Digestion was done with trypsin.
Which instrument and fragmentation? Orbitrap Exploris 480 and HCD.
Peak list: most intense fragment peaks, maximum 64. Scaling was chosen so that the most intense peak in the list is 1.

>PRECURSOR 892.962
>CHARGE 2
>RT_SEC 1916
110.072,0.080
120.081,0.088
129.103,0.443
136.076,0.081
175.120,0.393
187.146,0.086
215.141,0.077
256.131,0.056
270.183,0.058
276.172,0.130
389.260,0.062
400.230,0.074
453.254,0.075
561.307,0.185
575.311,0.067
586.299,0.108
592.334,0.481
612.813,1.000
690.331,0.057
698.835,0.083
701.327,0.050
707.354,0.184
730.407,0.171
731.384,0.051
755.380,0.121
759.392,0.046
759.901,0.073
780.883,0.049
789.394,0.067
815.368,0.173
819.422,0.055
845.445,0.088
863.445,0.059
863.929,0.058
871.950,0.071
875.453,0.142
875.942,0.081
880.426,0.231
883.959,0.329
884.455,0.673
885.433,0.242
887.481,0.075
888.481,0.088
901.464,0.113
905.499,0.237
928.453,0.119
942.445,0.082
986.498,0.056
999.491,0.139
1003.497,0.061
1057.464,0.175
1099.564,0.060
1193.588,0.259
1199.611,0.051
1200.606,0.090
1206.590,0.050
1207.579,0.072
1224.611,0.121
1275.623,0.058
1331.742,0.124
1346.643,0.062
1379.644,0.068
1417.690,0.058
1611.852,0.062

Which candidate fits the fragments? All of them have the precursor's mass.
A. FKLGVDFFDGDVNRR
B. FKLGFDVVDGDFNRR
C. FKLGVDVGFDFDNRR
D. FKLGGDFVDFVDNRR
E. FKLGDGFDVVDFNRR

The answer is FKLGDGFDVVDFNRR, option E. Per candidate, the matched b and y ions number 6 for A, 9 for B, 7 for C, 6 for D and 14 for E.

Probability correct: 99%
What each peak is:
m/z 612.813: y10^2+
m/z 884.455: precursor-NH3^2+
m/z 592.334: y4
m/z 175.120: y1
m/z 883.959: precursor-H2O^2+
m/z 1193.588: b11
m/z 905.499: y7
m/z 880.426: b8
m/z 561.307: b5
m/z 276.172: b2
m/z 1224.611: y10
m/z 755.380: y13^2+
m/z 120.081: immonium F
m/z 888.481: y7-NH3
m/z 698.835: y12^2+
m/z 453.254: y7^2+
m/z 887.481: y7-H2O
m/z 1207.579: y10-NH3
m/z 1379.644: y12-NH3
m/z 575.311: y4-NH3
m/z 389.260: b3
m/z 1003.497: y8-NH3
m/z 690.331: y5-NH3
m/z 819.422: y14^2+
Further peaks fit a co-eluting peptide: ITDSDGDTKLTDTITVAINDGEGPAR/3 at m/z 892.44, with b2 215.141, y4 400.230, y6 586.299, y7 701.327, y8 815.368, y9 928.453, y10 999.491, y12 1199.611